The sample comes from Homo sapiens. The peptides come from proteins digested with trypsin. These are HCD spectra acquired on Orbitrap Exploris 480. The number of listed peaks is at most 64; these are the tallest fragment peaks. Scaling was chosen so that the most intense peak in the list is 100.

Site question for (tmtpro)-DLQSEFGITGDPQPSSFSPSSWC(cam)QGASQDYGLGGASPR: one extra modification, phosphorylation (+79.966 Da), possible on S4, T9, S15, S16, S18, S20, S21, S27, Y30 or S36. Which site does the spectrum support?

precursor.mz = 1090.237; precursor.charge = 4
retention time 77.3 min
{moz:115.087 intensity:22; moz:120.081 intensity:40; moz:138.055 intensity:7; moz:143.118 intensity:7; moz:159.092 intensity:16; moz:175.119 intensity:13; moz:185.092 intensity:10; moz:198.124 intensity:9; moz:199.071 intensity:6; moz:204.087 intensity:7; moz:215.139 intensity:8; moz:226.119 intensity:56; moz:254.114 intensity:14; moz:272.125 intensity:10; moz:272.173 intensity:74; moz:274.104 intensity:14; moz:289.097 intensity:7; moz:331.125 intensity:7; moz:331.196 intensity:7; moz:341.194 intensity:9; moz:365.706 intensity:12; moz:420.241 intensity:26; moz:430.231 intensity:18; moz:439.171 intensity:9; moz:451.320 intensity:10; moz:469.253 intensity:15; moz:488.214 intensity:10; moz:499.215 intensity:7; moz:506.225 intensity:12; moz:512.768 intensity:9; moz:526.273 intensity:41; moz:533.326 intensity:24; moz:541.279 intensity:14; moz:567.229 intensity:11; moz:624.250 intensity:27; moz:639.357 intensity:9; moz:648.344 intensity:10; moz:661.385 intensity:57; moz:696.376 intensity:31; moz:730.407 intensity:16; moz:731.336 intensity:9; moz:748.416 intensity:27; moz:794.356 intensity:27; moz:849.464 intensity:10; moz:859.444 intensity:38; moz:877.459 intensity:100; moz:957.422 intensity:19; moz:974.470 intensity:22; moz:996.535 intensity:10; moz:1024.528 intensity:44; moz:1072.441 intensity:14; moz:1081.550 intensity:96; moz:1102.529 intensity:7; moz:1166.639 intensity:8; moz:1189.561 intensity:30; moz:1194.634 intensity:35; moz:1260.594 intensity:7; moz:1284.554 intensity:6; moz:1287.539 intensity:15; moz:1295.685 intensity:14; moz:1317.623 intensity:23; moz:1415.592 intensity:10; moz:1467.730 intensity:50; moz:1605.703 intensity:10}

Compatible with y5 at 567.229, y6 at 624.250 and y8 at 794.356: S36. Not compatible: Y30. The site that agrees with y6 at 624.250, y8 at 794.356 and y9 at 957.422 is S36 and not S27. Compatible with y6 at 624.250, y8 at 794.356 and y9 at 957.422: S36. Not compatible: S21. Modified at S36: (tmtpro)-DLQSEFGITGDPQPSSFSPSSWC(cam)QGASQDYGLGGAS(ph)PR.

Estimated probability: 99%
Fragment assignments:
| m/z | ion |
|---|---|
| 120.081 | imm F |
| 159.092 | imm W |
| 175.119 | y1 |
| 185.092 | internal PS |
| 198.124 | internal PQ-CO |
| 215.139 | internal IT |
| 226.119 | internal PQ |
| 254.114 | internal PSS-H2O |
| 272.125 | internal PSS |
| 272.173 | y2 |
| 274.104 | internal TGD |
| 289.097 | internal C(cam)Q |
| 331.125 | internal SQD |
| 341.194 | y3-H3PO4 |
| 420.241 | b1 |
| 439.171 | y3 |
| 469.253 | y5-H3PO4 |
| 506.225 | internal PSSFS |
| 526.273 | y6-H3PO4 |
| 533.326 | b2 |
| 567.229 | y5 |
| 624.250 | y6 |
| 639.357 | y7-H3PO4 |
| 661.385 | b3 |
| 696.376 | y8-H3PO4 |
| 730.407 | b4-H2O |
| 748.416 | b4 |
| 794.356 | y8 |
| 849.464 | a5 |
| 859.444 | b5-H2O |
| 877.459 | b5 |
| 957.422 | y9 |
| 974.470 | y10-H3PO4 |
| 996.535 | a6 |
| 1024.528 | b6 |
| 1072.441 | y10 |
| 1081.550 | b7 |
| 1102.529 | y11-H3PO4 |
| 1166.639 | a8 |
| 1189.561 | y12-H3PO4 |
| 1194.634 | b8 |
| 1260.594 | y13-H3PO4 |
| 1284.554 | y25-H3PO4(2+) |
| 1287.539 | y12 |
| 1295.685 | b9 |
| 1317.623 | y14-H3PO4 |
| 1415.592 | y14 |
| 1467.730 | b11 |
| 1605.703 | y16-H3PO4 |